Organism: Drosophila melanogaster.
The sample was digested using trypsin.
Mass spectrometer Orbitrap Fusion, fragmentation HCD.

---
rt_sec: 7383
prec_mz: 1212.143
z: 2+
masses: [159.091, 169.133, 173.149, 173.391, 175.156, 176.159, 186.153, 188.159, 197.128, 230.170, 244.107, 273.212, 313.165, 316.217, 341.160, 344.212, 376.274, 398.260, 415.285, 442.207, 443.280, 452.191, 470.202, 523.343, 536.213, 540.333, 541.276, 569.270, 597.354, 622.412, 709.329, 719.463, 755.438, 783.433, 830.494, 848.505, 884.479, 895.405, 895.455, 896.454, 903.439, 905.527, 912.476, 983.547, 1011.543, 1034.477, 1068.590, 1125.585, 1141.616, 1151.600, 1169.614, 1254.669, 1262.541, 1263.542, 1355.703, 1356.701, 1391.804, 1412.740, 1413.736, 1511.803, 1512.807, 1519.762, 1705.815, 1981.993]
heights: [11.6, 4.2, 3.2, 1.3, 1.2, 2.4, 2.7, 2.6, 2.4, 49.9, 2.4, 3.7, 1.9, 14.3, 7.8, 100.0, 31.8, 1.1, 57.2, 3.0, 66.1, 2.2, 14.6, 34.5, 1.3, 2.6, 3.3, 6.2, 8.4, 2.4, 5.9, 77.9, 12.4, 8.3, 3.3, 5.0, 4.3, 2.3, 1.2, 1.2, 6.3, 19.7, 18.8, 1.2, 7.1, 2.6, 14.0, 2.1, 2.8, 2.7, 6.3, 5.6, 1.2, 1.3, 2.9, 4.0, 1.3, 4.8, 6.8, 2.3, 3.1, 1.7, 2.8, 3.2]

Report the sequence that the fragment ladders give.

Precursor neutral mass is 2422.271 Da (m/z 1212.143, charge state 2+).

The y-ion series, read from the C-terminus, with a start of 19.018 (water plus a proton):
y1 376.274: +357.256 = K(+229.16)
y2 523.343: +147.069 = F
y3 622.412: +99.069 = V
y4 719.463: +97.051 = P
y5 848.505: +129.042 = E
y6 905.527: +57.022 = G
y7 1068.590: +163.063 = Y
y8 1254.669: +186.079 = W
y10 1412.740: +158.071 = a gap (could be A + S, or G + T, in either order)
y11 1511.803: +99.063 = V
Step from the final y ion to the whole peptide (MH+): 911.48 = a stretch of undetermined residues

b ions: N-terminus first, starting mass one proton (1.007):
b1 344.212: +343.205 = N with the terminal +229.16
b2 443.280: +99.068 = V
b3 540.333: +97.053 = P
b4 597.354: +57.021 = G
b5 783.433: +186.079 = W
b6 912.476: +129.043 = E
b7 1011.543: +99.067 = V
b9 1169.614: +158.071 = a gap (could be A + S, or G + T, in either order)
b10 1355.703: +186.089 = W

The steps fix (+229.16)-NVPGWEV<gap 158.071>WYGEPVFK(+229.16), where a mass stands for residues that they leave open.

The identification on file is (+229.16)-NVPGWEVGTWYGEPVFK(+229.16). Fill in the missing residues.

GT weighs 158.069, for the gap of 158.071.
The whole peptide comes to 2422.273 Da, against 2422.271 measured.

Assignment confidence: near certain
Assigned peaks:
- 159.091: immonium W
- 169.133: internal-VP-CO
- 197.128: internal-VP
- 230.170: cleaved tag
- 244.107: internal-GW
- 316.217: a1
- 341.160: internal-PGW
- 344.212: b1
- 376.274: y1
- 415.285: a2
- 443.280: b2
- 470.202: internal-PGWE
- 523.343: y2
- 536.213: internal-WYGE
- 540.333: b3
- 569.270: internal-PGWEV
- 597.354: b4
- 622.412: y3
- 719.463: y4
- 755.438: a5
- 783.433: b5
- 830.494: y5-H2O
- 848.505: y5
- 884.479: a6
- 895.455: b6-NH3
- 896.454: b6-NH3 13C
- 905.527: y6
- 912.476: b6
- 983.547: a7
- 1011.543: b7
- 1068.590: y7
- 1141.616: a9
- 1151.600: b9-H2O
- 1169.614: b9
- 1254.669: y8
- 1355.703: b10
- 1356.701: b10 13C
- 1412.740: y10
- 1413.736: y10 13C
- 1511.803: y11
- 1512.807: y11 13C